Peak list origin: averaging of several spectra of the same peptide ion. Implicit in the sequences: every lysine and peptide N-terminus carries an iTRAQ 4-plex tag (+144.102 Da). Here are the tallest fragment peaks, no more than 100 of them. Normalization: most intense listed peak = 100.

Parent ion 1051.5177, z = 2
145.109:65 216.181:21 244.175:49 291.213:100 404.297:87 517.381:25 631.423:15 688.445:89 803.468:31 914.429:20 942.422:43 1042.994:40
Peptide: VYEENYNNEDGNIIK, 0.99
Modified residues: only the fixed ones
Formula: C86[13C]6H140N22[15N]2O32
Intensity explained: 100%
Backbone bonds with an ion: 8 of 14
Order not fixed by the main ion series: Y2-Y6, N7-E9
Identified fragments: 291.213 y1; 404.297 y2; 517.381 y3; 631.423 y4; 688.445 y5; 803.468 y6; 244.175 b1; 942.422 b6; 216.181 a1; 914.429 a6; 1042.994 p-NH3^2+; 145.109 cleaved tag

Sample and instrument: Sample organism: Plasmodium falciparum. These are HCD spectra.